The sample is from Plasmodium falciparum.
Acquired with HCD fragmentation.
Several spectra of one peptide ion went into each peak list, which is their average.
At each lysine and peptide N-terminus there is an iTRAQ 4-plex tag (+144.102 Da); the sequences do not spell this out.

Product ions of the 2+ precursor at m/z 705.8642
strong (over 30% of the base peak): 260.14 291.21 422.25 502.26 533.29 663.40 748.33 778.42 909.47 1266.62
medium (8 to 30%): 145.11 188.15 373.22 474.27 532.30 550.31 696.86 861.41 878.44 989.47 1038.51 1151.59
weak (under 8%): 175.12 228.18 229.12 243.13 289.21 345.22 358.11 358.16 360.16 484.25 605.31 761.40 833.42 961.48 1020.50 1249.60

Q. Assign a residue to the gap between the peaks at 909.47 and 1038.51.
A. The two peaks differ by 129.04; this matches glutamate (E), residue mass 129.04.

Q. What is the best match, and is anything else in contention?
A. DLEMDLQMK (almost certain)

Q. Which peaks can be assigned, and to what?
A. 748.33 (b5) | 502.26 (b3) | 663.40 (y4) | 422.25 (y2) | 291.21 (y1) | 909.47 (y6) | 260.14 (b1) | 778.42 (y5) | 533.29 (y3-NH3) | 550.31 (y3) | 1038.51 (y7) | 1151.59 (y8) | 373.22 (b2) | 861.41 (b6) | 145.11 (intact tag) | 474.27 (a3) | 989.47 (b7) | 532.30 (y3-H2O) | 696.86 (p-H2O^2+) | 1020.50 (y7-H2O) | 345.22 (a2) | 484.25 (b3-H2O) | 833.42 (a6) | 761.40 (y5-NH3) | 961.48 (a7) | 243.13 (int(LE)) | 229.12 (int(DL)) | 360.16 (int(MDL))

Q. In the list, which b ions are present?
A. b1, b2, b3, b5, b6 and b7.

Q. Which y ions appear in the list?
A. y1, y2, y3, y4, y5, y6, y7 and y8.